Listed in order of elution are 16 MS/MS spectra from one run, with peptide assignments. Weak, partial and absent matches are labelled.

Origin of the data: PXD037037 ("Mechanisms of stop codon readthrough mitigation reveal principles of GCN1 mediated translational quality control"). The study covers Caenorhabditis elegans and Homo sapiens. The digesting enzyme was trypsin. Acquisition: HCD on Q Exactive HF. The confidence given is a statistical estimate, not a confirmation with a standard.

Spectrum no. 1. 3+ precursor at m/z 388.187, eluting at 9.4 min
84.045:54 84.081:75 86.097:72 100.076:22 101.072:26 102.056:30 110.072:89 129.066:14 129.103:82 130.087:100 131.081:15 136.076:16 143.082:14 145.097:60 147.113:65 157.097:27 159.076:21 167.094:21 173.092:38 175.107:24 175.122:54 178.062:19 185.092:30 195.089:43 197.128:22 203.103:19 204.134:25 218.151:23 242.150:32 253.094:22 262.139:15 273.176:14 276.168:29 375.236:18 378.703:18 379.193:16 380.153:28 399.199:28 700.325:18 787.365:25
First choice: TTATSSDVHDK as its M+1 isotope [0.99]
Molecular formula: C46H76N14O21; Bonds covered: 6 of 10
Fragment annotation:
84.045:54(unassigned) 84.081:75(imm(K-NH3)) 86.097:72(unassigned) 100.076:22(unassigned) 101.072:26(unassigned) 102.056:30(unassigned) 110.072:89(imm(H)) 129.066:14(unassigned) 129.103:82(y1-H2O) 130.087:100(y1-NH3) 131.081:15(unassigned) 136.076:16(unassigned) 143.082:14(unassigned) 145.097:60(unassigned) 147.113:65(y1) 157.097:27(unassigned) 159.076:21(unassigned) 167.094:21(unassigned) 173.092:38(unassigned) 175.107:24(a2) 175.122:54(unassigned) 178.062:19(unassigned) 185.092:30(b2-H2O) 195.089:43(unassigned) 197.128:22(unassigned) 203.103:19(b2) 204.134:25(unassigned) 218.151:23(unassigned) 242.150:32(unassigned) 253.094:22(unassigned) 262.139:15(y2) 273.176:14(unassigned) 276.168:29(unassigned) 375.236:18(unassigned) 378.703:18(unassigned) 379.193:16(unassigned) 380.153:28(unassigned) 399.199:28(y3) 700.325:18(y6) 787.365:25(y7)

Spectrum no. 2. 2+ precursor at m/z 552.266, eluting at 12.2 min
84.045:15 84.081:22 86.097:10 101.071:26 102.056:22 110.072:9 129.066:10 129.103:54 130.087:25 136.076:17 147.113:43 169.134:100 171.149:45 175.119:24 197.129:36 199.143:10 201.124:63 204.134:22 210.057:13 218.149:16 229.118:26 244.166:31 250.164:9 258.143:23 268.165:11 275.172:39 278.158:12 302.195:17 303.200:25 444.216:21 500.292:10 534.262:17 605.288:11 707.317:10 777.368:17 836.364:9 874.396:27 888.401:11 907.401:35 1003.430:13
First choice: PVAESESEQK [0.99]
Molecular formula: C45H74N12O20; Bonds covered: 5 of 9
Fragment annotation:
84.045:15(imm(E-H2O)) 84.081:22(imm(K-NH3)) 86.097:10(unassigned) 101.071:26(imm(Q)) 102.056:22(imm(E)) 110.072:9(unassigned) 129.066:10(unassigned) 129.103:54(y1-H2O) 130.087:25(y1-NH3) 136.076:17(unassigned) 147.113:43(y1) 169.134:100(a2) 171.149:45(unassigned) 175.119:24(unassigned) 197.129:36(b2) 199.143:10(unassigned) 201.124:63(unassigned) 204.134:22(unassigned) 210.057:13(unassigned) 218.149:16(unassigned) 229.118:26(unassigned) 244.166:31(unassigned) 250.164:9(unassigned) 258.143:23(y2-NH3) 268.165:11(b3) 275.172:39(y2) 278.158:12(unassigned) 302.195:17(unassigned) 303.200:25(unassigned) 444.216:21(unassigned) 500.292:10(unassigned) 534.262:17(unassigned) 605.288:11(unassigned) 707.317:10(y6) 777.368:17(unassigned) 836.364:9(y7) 874.396:27(unassigned) 888.401:11(unassigned) 907.401:35(y8) 1003.430:13(unassigned)

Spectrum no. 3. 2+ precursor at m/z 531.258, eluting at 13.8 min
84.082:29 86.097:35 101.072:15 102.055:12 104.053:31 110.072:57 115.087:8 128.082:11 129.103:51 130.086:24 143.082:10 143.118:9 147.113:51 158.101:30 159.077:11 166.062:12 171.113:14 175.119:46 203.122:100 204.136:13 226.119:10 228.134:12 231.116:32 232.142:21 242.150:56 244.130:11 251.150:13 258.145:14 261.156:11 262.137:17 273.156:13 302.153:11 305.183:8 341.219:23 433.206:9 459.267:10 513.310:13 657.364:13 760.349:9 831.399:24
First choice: MVAAQQNN[Deamidated]GK [0.90]; else MVAAQQN[Deamidated]NGK [0.10]
Molecular formula: C42H72N14O16S; Bonds covered: 5 of 9
Fragment annotation, assuming the first:
84.082:29(imm(K-NH3)) 86.097:35(unassigned) 101.072:15(imm(Q)) 102.055:12(unassigned) 104.053:31(imm(M)) 110.072:57(unassigned) 115.087:8(unassigned) 128.082:11(unassigned) 129.103:51(y1-H2O) 130.086:24(y1-NH3) 143.082:10(unassigned) 143.118:9(unassigned) 147.113:51(y1) 158.101:30(unassigned) 159.077:11(unassigned) 166.062:12(unassigned) 171.113:14(unassigned) 175.119:46(unassigned) 203.122:100(a2) 204.136:13(y2) 226.119:10(unassigned) 228.134:12(unassigned) 231.116:32(b2) 232.142:21(unassigned) 242.150:56(internal VAA) 244.130:11(unassigned) 251.150:13(unassigned) 258.145:14(unassigned) 261.156:11(unassigned) 262.137:17(unassigned) 273.156:13(unassigned) 302.153:11(b3) 305.183:8(unassigned) 341.219:23(unassigned) 433.206:9(y4) 459.267:10(unassigned) 513.310:13(unassigned) 657.364:13(unassigned) 760.349:9(y7) 831.399:24(y8)

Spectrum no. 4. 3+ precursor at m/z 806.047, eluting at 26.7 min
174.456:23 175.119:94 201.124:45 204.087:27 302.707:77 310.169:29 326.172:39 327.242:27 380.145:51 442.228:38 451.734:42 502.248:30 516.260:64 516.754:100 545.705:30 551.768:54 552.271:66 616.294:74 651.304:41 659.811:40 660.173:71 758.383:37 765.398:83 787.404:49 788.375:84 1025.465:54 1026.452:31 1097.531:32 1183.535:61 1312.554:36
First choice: RHLETQHEAESASQNEYTQR as its M+2 isotope [0.90]
Molecular formula: C98H152N34O38; Bonds covered: 8 of 19
Fragment annotation:
174.456:23(unassigned) 175.119:94(y1) 201.124:45(unassigned) 204.087:27(unassigned) 302.707:77(unassigned) 310.169:29(b5-H2O++) 326.172:39(unassigned) 327.242:27(unassigned) 380.145:51(unassigned) 442.228:38(unassigned) 451.734:42(b7++) 502.248:30(unassigned) 516.260:64(b8++) 516.754:100(unassigned) 545.705:30(unassigned) 551.768:54(b9++) 552.271:66(b9++ iso1) 616.294:74(b10++) 651.304:41(b11-NH3++) 659.811:40(b11++) 660.173:71(unassigned) 758.383:37(unassigned) 765.398:83(b6) 787.404:49(unassigned) 788.375:84(unassigned) 1025.465:54(y8) 1026.452:31(unassigned) 1097.531:32(unassigned) 1183.535:61(y10) 1312.554:36(unassigned)

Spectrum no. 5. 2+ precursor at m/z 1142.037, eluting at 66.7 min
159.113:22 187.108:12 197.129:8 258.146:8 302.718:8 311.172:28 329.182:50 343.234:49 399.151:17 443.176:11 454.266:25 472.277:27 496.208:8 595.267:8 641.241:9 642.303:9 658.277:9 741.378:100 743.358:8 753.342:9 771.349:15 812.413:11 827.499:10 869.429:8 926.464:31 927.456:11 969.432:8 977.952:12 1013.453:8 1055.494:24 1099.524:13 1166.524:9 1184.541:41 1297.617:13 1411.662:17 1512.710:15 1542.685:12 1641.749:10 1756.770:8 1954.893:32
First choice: K[Carboxymethyl]AAPTDETNIEEGGAPGDEPVK [0.70]; else something unlisted [0.30]
Fragment annotation:
159.113:22(a1) 187.108:12(unassigned) 197.129:8(internal PV) 258.146:8(b2) 302.718:8(unassigned) 311.172:28(b3-H2O) 329.182:50(b3) 343.234:49(y3) 399.151:17(internal PGDE) 443.176:11(internal PTDE) 454.266:25(y4-H2O) 472.277:27(y4) 496.208:8(unassigned) 595.267:8(internal PGDEPV) 641.241:9(unassigned) 642.303:9(b6) 658.277:9(unassigned) 741.378:100(y7) 743.358:8(a7) 753.342:9(b7-H2O) 771.349:15(b7) 812.413:11(y8) 827.499:10(unassigned) 869.429:8(y9) 926.464:31(y10) 927.456:11(unassigned) 969.432:8(b9-NH3) 977.952:12(y19++) 1013.453:8(y20++) 1055.494:24(y11) 1099.524:13(b10) 1166.524:9(y12-H2O) 1184.541:41(y12) 1297.617:13(y13) 1411.662:17(y14) 1512.710:15(y15) 1542.685:12(b15) 1641.749:10(y16) 1756.770:8(y17) 1954.893:32(y19)

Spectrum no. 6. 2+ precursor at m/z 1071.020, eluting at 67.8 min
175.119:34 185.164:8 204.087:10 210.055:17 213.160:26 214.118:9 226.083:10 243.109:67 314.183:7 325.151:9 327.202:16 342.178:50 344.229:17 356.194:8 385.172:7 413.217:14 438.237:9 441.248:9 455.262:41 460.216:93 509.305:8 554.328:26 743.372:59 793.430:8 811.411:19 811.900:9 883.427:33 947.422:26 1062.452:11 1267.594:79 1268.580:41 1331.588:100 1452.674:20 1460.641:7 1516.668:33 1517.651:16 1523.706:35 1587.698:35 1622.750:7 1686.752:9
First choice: IVNQVAGQP[Oxidation]GVDGM[Oxidation]P[Oxidation]GLP[Oxidation]GDR [0.70]; else something unlisted [0.30]
Fragment annotation:
175.119:34(y1) 185.164:8(a2) 204.087:10(unassigned) 210.055:17(unassigned) 213.160:26(b2) 214.118:9(internal VN) 226.083:10(unassigned) 243.109:67(internal NQ) 314.183:7(unassigned) 325.151:9(unassigned) 327.202:16(b3) 342.178:50(internal VNQ) 344.229:17(unassigned) 356.194:8(internal QVAG) 385.172:7(internal P[Oxidation]GVD) 413.217:14(internal NQVA) 438.237:9(b4-NH3) 441.248:9(internal VNQV) 455.262:41(b4) 460.216:93(y4) 509.305:8(unassigned) 554.328:26(b5) 743.372:59(y7) 793.430:8(b8-NH3) 811.411:19(unassigned) 811.900:9(unassigned) 883.427:33(y9-CH4SO) 947.422:26(y9) 1062.452:11(y10) 1267.594:79(y13-CH4SO) 1268.580:41(unassigned) 1331.588:100(y13) 1452.674:20(y15-CH4SO) 1460.641:7(unassigned) 1516.668:33(y15) 1517.651:16(unassigned) 1523.706:35(y16-CH4SO) 1587.698:35(y16) 1622.750:7(unassigned) 1686.752:9(y17)

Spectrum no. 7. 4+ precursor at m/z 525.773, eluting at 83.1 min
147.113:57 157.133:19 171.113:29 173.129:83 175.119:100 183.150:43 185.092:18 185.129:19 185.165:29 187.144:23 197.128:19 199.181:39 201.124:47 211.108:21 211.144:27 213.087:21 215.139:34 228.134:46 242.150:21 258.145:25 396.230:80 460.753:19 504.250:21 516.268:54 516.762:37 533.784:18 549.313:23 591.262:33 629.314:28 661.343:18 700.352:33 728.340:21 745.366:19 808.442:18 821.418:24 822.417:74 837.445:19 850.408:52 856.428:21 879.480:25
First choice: GVRDENGKPIVETIEDAEK as its M+1 isotope [0.80]; else something unlisted [0.20]
Fragment annotation:
147.113:57(y1) 157.133:19(unassigned) 171.113:29(unassigned) 173.129:83(unassigned) 175.119:100(unassigned) 183.150:43(unassigned) 185.092:18(unassigned) 185.129:19(unassigned) 185.165:29(unassigned) 187.144:23(unassigned) 197.128:19(unassigned) 199.181:39(unassigned) 201.124:47(unassigned) 211.108:21(unassigned) 211.144:27(unassigned) 213.087:21(unassigned) 215.139:34(unassigned) 228.134:46(unassigned) 242.150:21(unassigned) 258.145:25(y2-H2O) 396.230:80(unassigned) 460.753:19(unassigned) 504.250:21(unassigned) 516.268:54(unassigned) 516.762:37(unassigned) 533.784:18(b10++) 549.313:23(unassigned) 591.262:33(y5) 629.314:28(unassigned) 661.343:18(unassigned) 700.352:33(unassigned) 728.340:21(b7) 745.366:19(unassigned) 808.442:18(unassigned) 821.418:24(unassigned) 822.417:74(unassigned) 837.445:19(unassigned) 850.408:52(unassigned) 856.428:21(b8) 879.480:25(unassigned)

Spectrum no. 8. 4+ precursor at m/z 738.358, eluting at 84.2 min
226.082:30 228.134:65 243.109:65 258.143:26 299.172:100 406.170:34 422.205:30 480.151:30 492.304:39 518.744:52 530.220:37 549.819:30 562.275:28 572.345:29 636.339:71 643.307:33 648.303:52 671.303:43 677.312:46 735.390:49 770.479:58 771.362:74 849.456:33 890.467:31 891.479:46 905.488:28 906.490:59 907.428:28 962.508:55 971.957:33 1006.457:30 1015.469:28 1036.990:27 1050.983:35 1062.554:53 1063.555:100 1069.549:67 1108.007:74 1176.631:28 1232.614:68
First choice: RDEELQHQLTRYDEESANVTLM[Oxidation]QK as its M+1 isotope [0.99]
Molecular formula: C122H197N37O46S; Bonds covered: 12 of 23
Fragment annotation:
226.082:30(unassigned) 228.134:65(unassigned) 243.109:65(unassigned) 258.143:26(y2-NH3) 299.172:100(unassigned) 406.170:34(unassigned) 422.205:30(y3) 480.151:30(unassigned) 492.304:39(unassigned) 518.744:52(b8++) 530.220:37(b4) 549.819:30(unassigned) 562.275:28(b13+++) 572.345:29(y5-CH4SO) 636.339:71(y5) 643.307:33(b5) 648.303:52(b15+++) 671.303:43(unassigned) 677.312:46(b16+++) 735.390:49(unassigned) 770.479:58(unassigned) 771.362:74(b6) 849.456:33(y7) 890.467:31(unassigned) 891.479:46(unassigned) 905.488:28(unassigned) 906.490:59(unassigned) 907.428:28(b14++) 962.508:55(unassigned) 971.957:33(b15++) 1006.457:30(b16-H2O++) 1015.469:28(b16++) 1036.990:27(unassigned) 1050.983:35(b17++) 1062.554:53(unassigned) 1063.555:100(unassigned) 1069.549:67(unassigned) 1108.007:74(b18++) 1176.631:28(unassigned) 1232.614:68(b10-H2O)

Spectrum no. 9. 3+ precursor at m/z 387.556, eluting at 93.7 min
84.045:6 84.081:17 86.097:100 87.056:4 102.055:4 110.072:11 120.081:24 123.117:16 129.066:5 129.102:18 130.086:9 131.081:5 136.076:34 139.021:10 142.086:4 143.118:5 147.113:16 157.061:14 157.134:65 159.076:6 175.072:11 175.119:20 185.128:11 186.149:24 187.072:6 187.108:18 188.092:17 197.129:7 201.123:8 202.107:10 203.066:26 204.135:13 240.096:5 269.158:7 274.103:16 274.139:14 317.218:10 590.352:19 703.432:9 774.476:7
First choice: ALSDALSK[Carboxymethyl]IGK [0.75]; else something unlisted [0.25]
Fragment annotation:
84.045:6(unassigned) 84.081:17(imm(K-NH3)) 86.097:100(imm(L/I)) 87.056:4(unassigned) 102.055:4(unassigned) 110.072:11(unassigned) 120.081:24(unassigned) 123.117:16(unassigned) 129.066:5(unassigned) 129.102:18(y1-H2O) 130.086:9(y1-NH3) 131.081:5(unassigned) 136.076:34(unassigned) 139.021:10(unassigned) 142.086:4(unassigned) 143.118:5(unassigned) 147.113:16(y1) 157.061:14(unassigned) 157.134:65(a2) 159.076:6(internal DA-CO) 175.072:11(internal SD-CO) 175.119:20(unassigned) 185.128:11(b2) 186.149:24(unassigned) 187.072:6(internal DA) 187.108:18(y2-NH3) 188.092:17(unassigned) 197.129:7(unassigned) 201.123:8(internal LS) 202.107:10(unassigned) 203.066:26(internal SD) 204.135:13(y2) 240.096:5(unassigned) 269.158:7(unassigned) 274.103:16(internal SDA) 274.139:14(internal SK[Carboxymethyl]) 317.218:10(y3) 590.352:19(y5) 703.432:9(y6) 774.476:7(y7)

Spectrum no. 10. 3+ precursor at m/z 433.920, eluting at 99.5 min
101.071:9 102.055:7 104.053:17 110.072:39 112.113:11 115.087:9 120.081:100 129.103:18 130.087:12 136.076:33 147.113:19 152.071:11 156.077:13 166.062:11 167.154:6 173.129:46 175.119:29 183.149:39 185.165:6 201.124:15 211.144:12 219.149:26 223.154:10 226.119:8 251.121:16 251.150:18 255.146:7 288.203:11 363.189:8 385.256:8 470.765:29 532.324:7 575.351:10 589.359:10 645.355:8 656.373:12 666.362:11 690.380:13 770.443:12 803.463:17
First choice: FVIHIDK[Carboxymethyl]ITR [0.70]; else something unlisted [0.30]
Fragment annotation:
101.071:9(unassigned) 102.055:7(unassigned) 104.053:17(unassigned) 110.072:39(imm(H)) 112.113:11(unassigned) 115.087:9(unassigned) 120.081:100(imm(F)) 129.103:18(unassigned) 130.087:12(unassigned) 136.076:33(unassigned) 147.113:19(unassigned) 152.071:11(unassigned) 156.077:13(unassigned) 166.062:11(unassigned) 167.154:6(unassigned) 173.129:46(unassigned) 175.119:29(y1) 183.149:39(unassigned) 185.165:6(unassigned) 201.124:15(unassigned) 211.144:12(unassigned) 219.149:26(a2) 223.154:10(unassigned) 226.119:8(unassigned) 251.121:16(unassigned) 251.150:18(unassigned) 255.146:7(unassigned) 288.203:11(unassigned) 363.189:8(unassigned) 385.256:8(unassigned) 470.765:29(y7++) 532.324:7(unassigned) 575.351:10(y4) 589.359:10(unassigned) 645.355:8(unassigned) 656.373:12(unassigned) 666.362:11(unassigned) 690.380:13(y5) 770.443:12(unassigned) 803.463:17(y6)

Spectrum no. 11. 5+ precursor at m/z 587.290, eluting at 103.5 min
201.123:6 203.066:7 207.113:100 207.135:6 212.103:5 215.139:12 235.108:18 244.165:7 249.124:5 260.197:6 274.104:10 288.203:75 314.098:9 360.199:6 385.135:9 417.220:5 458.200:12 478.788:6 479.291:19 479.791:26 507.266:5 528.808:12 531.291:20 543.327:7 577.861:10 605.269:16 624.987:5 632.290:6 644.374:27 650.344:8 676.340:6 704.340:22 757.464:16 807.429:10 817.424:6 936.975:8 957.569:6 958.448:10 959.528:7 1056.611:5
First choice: SFESDAVVSHHADLHAGNYHLIGADLR as its M+1 isotope [0.90]
Molecular formula: C128H191N39O41; Bonds covered: 7 of 26
Fragment annotation:
201.123:6(unassigned) 203.066:7(internal SD) 207.113:100(a2) 207.135:6(unassigned) 212.103:5(unassigned) 215.139:12(unassigned) 235.108:18(b2) 244.165:7(unassigned) 249.124:5(unassigned) 260.197:6(unassigned) 274.104:10(internal SDA) 288.203:75(y2) 314.098:9(unassigned) 360.199:6(unassigned) 385.135:9(unassigned) 417.220:5(unassigned) 458.200:12(unassigned) 478.788:6(unassigned) 479.291:19(unassigned) 479.791:26(unassigned) 507.266:5(unassigned) 528.808:12(unassigned) 531.291:20(y5) 543.327:7(unassigned) 577.861:10(unassigned) 605.269:16(unassigned) 624.987:5(y17+++) 632.290:6(unassigned) 644.374:27(y6) 650.344:8(y12++) 676.340:6(unassigned) 704.340:22(unassigned) 757.464:16(y7) 807.429:10(unassigned) 817.424:6(unassigned) 936.975:8(y17++) 957.569:6(unassigned) 958.448:10(unassigned) 959.528:7(unassigned) 1056.611:5(unassigned)

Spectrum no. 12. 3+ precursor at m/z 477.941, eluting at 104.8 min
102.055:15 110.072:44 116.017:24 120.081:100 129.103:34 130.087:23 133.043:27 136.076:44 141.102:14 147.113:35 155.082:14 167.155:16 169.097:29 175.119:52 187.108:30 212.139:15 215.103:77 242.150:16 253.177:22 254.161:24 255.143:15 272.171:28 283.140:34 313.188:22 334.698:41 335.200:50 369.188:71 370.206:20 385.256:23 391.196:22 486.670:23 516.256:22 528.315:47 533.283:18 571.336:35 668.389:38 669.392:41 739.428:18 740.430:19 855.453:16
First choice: IQAYLNSLPANVK as its M+1 isotope [0.80]; else something unlisted [0.20]
Fragment annotation:
102.055:15(unassigned) 110.072:44(unassigned) 116.017:24(unassigned) 120.081:100(unassigned) 129.103:34(y1-H2O) 130.087:23(y1-NH3) 133.043:27(unassigned) 136.076:44(imm(Y)) 141.102:14(unassigned) 147.113:35(y1) 155.082:14(unassigned) 167.155:16(unassigned) 169.097:29(unassigned) 175.119:52(unassigned) 187.108:30(unassigned) 212.139:15(unassigned) 215.103:77(unassigned) 242.150:16(b2) 253.177:22(unassigned) 254.161:24(unassigned) 255.143:15(unassigned) 272.171:28(unassigned) 283.140:34(unassigned) 313.188:22(b3) 334.698:41(unassigned) 335.200:50(unassigned) 369.188:71(unassigned) 370.206:20(unassigned) 385.256:23(unassigned) 391.196:22(unassigned) 486.670:23(unassigned) 516.256:22(unassigned) 528.315:47(y5) 533.283:18(unassigned) 571.336:35(unassigned) 668.389:38(unassigned) 669.392:41(unassigned) 739.428:18(unassigned) 740.430:19(unassigned) 855.453:16(unassigned)

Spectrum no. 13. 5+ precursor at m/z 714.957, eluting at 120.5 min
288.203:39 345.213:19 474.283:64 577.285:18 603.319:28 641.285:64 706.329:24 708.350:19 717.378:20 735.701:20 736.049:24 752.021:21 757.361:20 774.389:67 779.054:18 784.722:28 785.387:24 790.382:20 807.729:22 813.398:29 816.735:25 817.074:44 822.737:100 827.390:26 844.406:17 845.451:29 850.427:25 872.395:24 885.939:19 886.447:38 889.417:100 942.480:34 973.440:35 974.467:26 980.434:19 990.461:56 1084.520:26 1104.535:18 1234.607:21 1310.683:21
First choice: VLEQDRDVELIHDHALHTTENITDGNEWIR as its M+2 isotope [0.90]
Molecular formula: C153H238N46O53; Bonds covered: 14 of 29
Fragment annotation:
288.203:39(y2) 345.213:19(unassigned) 474.283:64(y3) 577.285:18(unassigned) 603.319:28(y4) 641.285:64(unassigned) 706.329:24(unassigned) 708.350:19(unassigned) 717.378:20(y5) 735.701:20(unassigned) 736.049:24(unassigned) 752.021:21(unassigned) 757.361:20(y6-NH3) 774.389:67(y6) 779.054:18(unassigned) 784.722:28(b20+++) 785.387:24(unassigned) 790.382:20(unassigned) 807.729:22(unassigned) 813.398:29(unassigned) 816.735:25(unassigned) 817.074:44(unassigned) 822.737:100(b21+++) 827.390:26(unassigned) 844.406:17(unassigned) 845.451:29(unassigned) 850.427:25(b14++) 872.395:24(y7-NH3) 885.939:19(b15++) 886.447:38(b15++ iso1) 889.417:100(y7) 942.480:34(b16++) 973.440:35(y8-NH3) 974.467:26(unassigned) 980.434:19(unassigned) 990.461:56(y8) 1084.520:26(b9) 1104.535:18(unassigned) 1234.607:21(y21-NH3++) 1310.683:21(b11)

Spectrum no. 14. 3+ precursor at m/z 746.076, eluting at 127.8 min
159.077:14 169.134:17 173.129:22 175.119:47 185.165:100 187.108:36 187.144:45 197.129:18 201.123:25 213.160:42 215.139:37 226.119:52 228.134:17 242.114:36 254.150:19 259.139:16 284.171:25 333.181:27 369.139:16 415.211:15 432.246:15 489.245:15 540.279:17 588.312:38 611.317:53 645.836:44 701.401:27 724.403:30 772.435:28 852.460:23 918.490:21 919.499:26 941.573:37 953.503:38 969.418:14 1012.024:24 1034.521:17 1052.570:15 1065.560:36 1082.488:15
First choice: GLGIN[Deamidated]PETVLNPTRAIGDLQR as its M+1 isotope [0.50]; else GLGINPETVLN[Deamidated]PTRAIGDLQR as its M+1 isotope [0.25]; else something unlisted [0.25]
Fragment annotation, assuming the first:
159.077:14(unassigned) 169.134:17(unassigned) 173.129:22(unassigned) 175.119:47(y1) 185.165:100(unassigned) 187.108:36(unassigned) 187.144:45(unassigned) 197.129:18(unassigned) 201.123:25(unassigned) 213.160:42(unassigned) 215.139:37(unassigned) 226.119:52(unassigned) 228.134:17(b3) 242.114:36(unassigned) 254.150:19(unassigned) 259.139:16(unassigned) 284.171:25(unassigned) 333.181:27(unassigned) 369.139:16(unassigned) 415.211:15(unassigned) 432.246:15(unassigned) 489.245:15(unassigned) 540.279:17(unassigned) 588.312:38(y5) 611.317:53(unassigned) 645.836:44(unassigned) 701.401:27(y6) 724.403:30(unassigned) 772.435:28(y7) 852.460:23(unassigned) 918.490:21(unassigned) 919.499:26(unassigned) 941.573:37(unassigned) 953.503:38(unassigned) 969.418:14(unassigned) 1012.024:24(unassigned) 1034.521:17(unassigned) 1052.570:15(unassigned) 1065.560:36(unassigned) 1082.488:15(unassigned)

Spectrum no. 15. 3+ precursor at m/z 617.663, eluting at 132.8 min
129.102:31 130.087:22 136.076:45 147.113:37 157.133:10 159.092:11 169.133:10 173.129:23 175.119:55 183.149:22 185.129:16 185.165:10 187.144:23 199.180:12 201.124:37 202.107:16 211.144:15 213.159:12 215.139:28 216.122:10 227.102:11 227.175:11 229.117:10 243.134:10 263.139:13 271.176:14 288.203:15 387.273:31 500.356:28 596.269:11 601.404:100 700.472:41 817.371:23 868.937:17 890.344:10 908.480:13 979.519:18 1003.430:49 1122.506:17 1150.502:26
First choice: ISERTDDEGFVTLVLR as its M+1 isotope [0.99]
Molecular formula: C80H132N22O28; Bonds covered: 10 of 15
Fragment annotation:
129.102:31(unassigned) 130.087:22(unassigned) 136.076:45(unassigned) 147.113:37(unassigned) 157.133:10(unassigned) 159.092:11(unassigned) 169.133:10(unassigned) 173.129:23(a2) 175.119:55(y1) 183.149:22(unassigned) 185.129:16(unassigned) 185.165:10(internal LV-CO) 187.144:23(internal TL-CO) 199.180:12(unassigned) 201.124:37(b2) 202.107:16(unassigned) 211.144:15(unassigned) 213.159:12(internal LV) 215.139:28(internal TL) 216.122:10(unassigned) 227.102:11(unassigned) 227.175:11(unassigned) 229.117:10(unassigned) 243.134:10(unassigned) 263.139:13(unassigned) 271.176:14(y2-NH3) 288.203:15(y2) 387.273:31(y3) 500.356:28(y4) 596.269:11(unassigned) 601.404:100(y5) 700.472:41(y6) 817.371:23(b7) 868.937:17(y15++) 890.344:10(unassigned) 908.480:13(unassigned) 979.519:18(unassigned) 1003.430:49(b9) 1122.506:17(a10) 1150.502:26(b10)

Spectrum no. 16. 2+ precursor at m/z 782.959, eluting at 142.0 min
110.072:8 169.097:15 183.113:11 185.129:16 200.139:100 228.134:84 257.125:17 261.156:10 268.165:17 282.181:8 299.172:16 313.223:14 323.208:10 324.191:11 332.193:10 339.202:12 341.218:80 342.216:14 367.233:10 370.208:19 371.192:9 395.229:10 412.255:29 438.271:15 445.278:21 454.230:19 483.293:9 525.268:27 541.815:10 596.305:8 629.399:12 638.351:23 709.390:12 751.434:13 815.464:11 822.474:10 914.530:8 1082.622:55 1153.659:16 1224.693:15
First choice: NLLAAPAVADAILANK [0.99]
Molecular formula: C70H121N19O21; Bonds covered: 10 of 15; Termini: one end was not made by the enzyme
Fragment annotation:
110.072:8(unassigned) 169.097:15(internal AP) 183.113:11(unassigned) 185.129:16(internal LA) 200.139:100(a2) 228.134:84(b2) 257.125:17(unassigned) 261.156:10(y2) 268.165:17(internal PAV) 282.181:8(unassigned) 299.172:16(internal LAN) 313.223:14(a3) 323.208:10(b3-H2O) 324.191:11(b3-NH3) 332.193:10(y3) 339.202:12(internal APAV) 341.218:80(b3) 342.216:14(unassigned) 367.233:10(unassigned) 370.208:19(unassigned) 371.192:9(internal ADAI) 395.229:10(b4-NH3) 412.255:29(b4) 438.271:15(unassigned) 445.278:21(y4) 454.230:19(internal PAVAD) 483.293:9(b5) 525.268:27(internal PAVADA) 541.815:10(y11++) 596.305:8(unassigned) 629.399:12(y6) 638.351:23(unassigned) 709.390:12(unassigned) 751.434:13(unassigned) 815.464:11(y8) 822.474:10(unassigned) 914.530:8(y9) 1082.622:55(y11) 1153.659:16(y12) 1224.693:15(y13)